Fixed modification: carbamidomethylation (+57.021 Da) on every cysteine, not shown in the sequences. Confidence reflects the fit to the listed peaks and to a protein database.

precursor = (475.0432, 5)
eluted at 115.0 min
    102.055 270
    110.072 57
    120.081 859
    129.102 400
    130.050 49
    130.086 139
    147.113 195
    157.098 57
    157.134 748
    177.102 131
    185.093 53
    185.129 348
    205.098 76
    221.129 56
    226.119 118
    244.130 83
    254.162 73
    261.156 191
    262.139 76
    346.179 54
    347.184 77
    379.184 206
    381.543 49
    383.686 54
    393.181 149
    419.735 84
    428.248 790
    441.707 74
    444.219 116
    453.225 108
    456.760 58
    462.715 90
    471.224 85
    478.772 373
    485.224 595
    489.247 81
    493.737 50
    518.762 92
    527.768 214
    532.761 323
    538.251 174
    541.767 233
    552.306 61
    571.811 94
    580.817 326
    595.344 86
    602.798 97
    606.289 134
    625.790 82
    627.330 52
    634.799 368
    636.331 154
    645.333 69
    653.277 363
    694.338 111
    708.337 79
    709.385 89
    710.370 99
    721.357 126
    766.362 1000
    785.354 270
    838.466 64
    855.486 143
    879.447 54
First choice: ALRM[Oxidation]CHPSIEGFTPRLPMNK, 0.99
Residues whose order the peaks leave open: A1-L2, R3-H6, P14-L16, P17-M18
Interpreted peaks: 102.06 Imm-E; 110.07 Imm-H; 120.08 Imm-F; 129.10 y1-H2O; 130.09 y1-NH3; 147.11 y1; 157.10 internal PS-CO; 157.13 a2; 177.10 internal GF-CO; 185.09 internal PS; 185.13 b2; 205.10 internal GF; 244.13 y2-NH3; 254.16 internal PR; 261.16 y2; 346.18 internal FTP; 393.18 b6^2+; 419.74 y7-NH3^2+; 428.25 y7^2+; 441.71 b7^2+; 478.77 y8^2+; 485.22 b8^2+; 489.25 y4; 532.76 b9-H2O^2+; 541.77 b9^2+; 552.31 y9^2+; 571.81 y10-H2O^2+; 580.82 y10^2+; 595.34 internal PRLPM; 606.29 b10^2+; 625.79 b11-H2O^2+; 634.80 b11^2+; 636.33 y11-H2O^2+; 645.33 y11^2+; 708.34 b12^2+; 709.39 internal PRLPMN; 721.36 b6-CH4SO; 785.35 b6; 838.47 y7-NH3; 855.49 y7

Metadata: Organism of origin: Homo sapiens. Experimental condition: method: Q Exactive, LC-MS/MS. Proteins were subjected to digestion with trypsin. Ions fragmented via HCD.